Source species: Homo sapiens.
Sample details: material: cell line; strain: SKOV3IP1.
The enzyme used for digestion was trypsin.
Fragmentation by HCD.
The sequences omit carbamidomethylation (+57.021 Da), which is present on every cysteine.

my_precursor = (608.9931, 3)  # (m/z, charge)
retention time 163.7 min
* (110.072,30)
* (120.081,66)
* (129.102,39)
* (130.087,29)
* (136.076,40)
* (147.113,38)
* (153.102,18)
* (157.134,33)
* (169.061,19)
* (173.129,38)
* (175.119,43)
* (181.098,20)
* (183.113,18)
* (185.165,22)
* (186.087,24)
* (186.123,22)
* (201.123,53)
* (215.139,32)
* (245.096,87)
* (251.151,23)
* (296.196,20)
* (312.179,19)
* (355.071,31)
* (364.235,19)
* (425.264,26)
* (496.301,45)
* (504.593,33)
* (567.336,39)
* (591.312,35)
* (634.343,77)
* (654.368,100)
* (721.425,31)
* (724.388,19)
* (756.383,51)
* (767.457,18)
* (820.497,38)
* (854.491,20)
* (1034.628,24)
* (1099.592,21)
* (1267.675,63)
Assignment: LSLPM[Oxidation]PASGTSLSAAIHR - almost certain
Molecular formula: C78H133N23O25S
Precursor error: +0.6 ppm
Explained intensity: 59%
Bond coverage: 12 of 17
Source protein: Growth factor receptor-bound protein 7 (GRB7, Q14451)
Organism: Homo sapiens
Assignments:
* (110.072,30) imm H
* (120.081,66) ?
* (129.102,39) ?
* (130.087,29) ?
* (136.076,40) ?
* (147.113,38) ?
* (153.102,18) ?
* (157.134,33) ?
* (169.061,19) ?
* (173.129,38) a2
* (175.119,43) y1
* (181.098,20) ?
* (183.113,18) b2-H2O
* (185.165,22) ?
* (186.087,24) ?
* (186.123,22) ?
* (201.123,53) b2
* (215.139,32) ?
* (245.096,87) int. PM[Oxidation]
* (251.151,23) int. IH
* (296.196,20) b3-H2O
* (312.179,19) y2
* (355.071,31) ?
* (364.235,19) ?
* (425.264,26) y3
* (496.301,45) y4
* (504.593,33) y15+++
* (567.336,39) y5
* (591.312,35) ?
* (634.343,77) y13++
* (654.368,100) y6
* (721.425,31) ?
* (724.388,19) y15-CH4SO++
* (756.383,51) y15++
* (767.457,18) y7
* (820.497,38) ?
* (854.491,20) y8
* (1034.628,24) ?
* (1099.592,21) y11
* (1267.675,63) y13